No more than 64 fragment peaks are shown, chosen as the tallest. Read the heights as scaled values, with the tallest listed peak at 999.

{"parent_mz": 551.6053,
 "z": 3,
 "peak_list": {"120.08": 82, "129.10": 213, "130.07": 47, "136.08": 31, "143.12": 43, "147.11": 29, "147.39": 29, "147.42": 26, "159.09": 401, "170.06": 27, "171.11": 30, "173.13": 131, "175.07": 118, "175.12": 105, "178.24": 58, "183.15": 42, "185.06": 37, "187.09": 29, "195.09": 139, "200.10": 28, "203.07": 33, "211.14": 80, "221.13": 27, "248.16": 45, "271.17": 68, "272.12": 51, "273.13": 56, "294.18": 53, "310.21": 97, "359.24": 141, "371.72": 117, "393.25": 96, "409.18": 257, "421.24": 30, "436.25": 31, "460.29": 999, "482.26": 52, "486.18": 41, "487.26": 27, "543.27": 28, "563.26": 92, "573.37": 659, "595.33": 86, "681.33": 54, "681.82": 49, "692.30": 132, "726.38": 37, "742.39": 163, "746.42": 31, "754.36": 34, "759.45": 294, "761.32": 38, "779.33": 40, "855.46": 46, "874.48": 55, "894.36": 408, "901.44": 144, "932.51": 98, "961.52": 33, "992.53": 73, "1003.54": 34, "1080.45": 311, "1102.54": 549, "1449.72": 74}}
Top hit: GHVDPGESDWITALR (firm)
Modified residues: none; Monoisotopic mass: 1651.7954 Da; Matched intensity: 61%; Bond coverage: 10 of 14; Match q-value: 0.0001; Protein match: Bis(5'-nucleosyl)-tetraphosphatase [asymmetrical] (LOC113505248, A0A7E5WSA8); Protein positions: 38-52; Protein's organism: Trichoplusia ni; Measured neutral mass: 1651.794 Da; Order taken from the database: G1-H2, V3-D4, P5-G6, A13-L14
Assigned peaks: 460.29 is y4, 573.37 is y5, 894.36 is b9, 159.09 is W immonium, 1080.45 is b10, 759.45 is y6, 409.18 is b4, 359.24 is y3, 195.09 is b2, 692.30 is b7, 175.07 is internal SD-CO, 371.72 is y6-NH3(2+), 175.12 is y1, 563.26 is b6, 271.17 is y2-NH3, 273.13 is b6-H2O(2+), 874.48 is y7, 486.18 is internal PGESD, 779.33 is b8, 761.32 is b8-H2O, 185.06 is internal SD-H2O, 961.52 is y8, 203.07 is internal SD

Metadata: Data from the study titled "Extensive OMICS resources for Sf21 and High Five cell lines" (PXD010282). The study's record names Spodoptera frugiperda and Trichoplusia ni. Conditions of this sample: strain: High Five; material: cells; extract: tryptic peptides, high pH reversed-phase prefractionated; method: MaxQuant Andromeda peak list, HCD FTMS. The digest was prepared with trypsin. Multiply charged fragments may be listed at their singly charged m/z, since the data were charge-deconvoluted.